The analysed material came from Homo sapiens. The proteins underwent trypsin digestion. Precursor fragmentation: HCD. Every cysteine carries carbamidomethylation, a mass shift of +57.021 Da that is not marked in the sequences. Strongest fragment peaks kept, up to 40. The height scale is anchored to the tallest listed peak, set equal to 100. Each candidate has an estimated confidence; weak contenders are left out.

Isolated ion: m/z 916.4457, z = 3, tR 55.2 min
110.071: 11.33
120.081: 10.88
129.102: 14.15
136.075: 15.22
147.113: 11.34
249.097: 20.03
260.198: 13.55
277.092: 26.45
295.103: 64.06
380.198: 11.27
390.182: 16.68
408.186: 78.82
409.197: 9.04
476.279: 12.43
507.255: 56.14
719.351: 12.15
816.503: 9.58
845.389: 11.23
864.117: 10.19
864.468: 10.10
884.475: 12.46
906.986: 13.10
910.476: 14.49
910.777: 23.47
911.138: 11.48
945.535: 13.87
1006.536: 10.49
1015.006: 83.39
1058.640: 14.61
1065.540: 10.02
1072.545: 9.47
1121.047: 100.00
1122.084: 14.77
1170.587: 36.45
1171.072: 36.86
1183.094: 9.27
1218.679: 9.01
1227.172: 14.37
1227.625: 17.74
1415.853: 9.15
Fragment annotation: H immonium (110.071) | y1-H2O (129.102) | Y immonium (136.075) | y1 (147.113) | y2 (260.198) | b2-H2O (277.092) | b2 (295.103) | a3 (380.198) | b3-H2O (390.182) | b3 (408.186) | y4 (476.279) | b4 (507.255) | p-NH3 3+ (910.777) | y8 (945.535) | y17 2+ (1015.006) | y19 2+ (1121.047) | y20 2+ (1170.587) | b20-H2O 2+ (1171.072)
Match: (+42.01)-DHLVPDPGCHYDQLIEINLSELK
Confidence: strong
Elemental formula: C121H187N31O40S
Backbone bonds with an ion: 8 of 22
From protein: Aconitate hydratase, mitochondrial (ACO2, Q99798)
Order taken from the database: D1-H2, P5-D6, P7-I15, E16-L19, S20-E21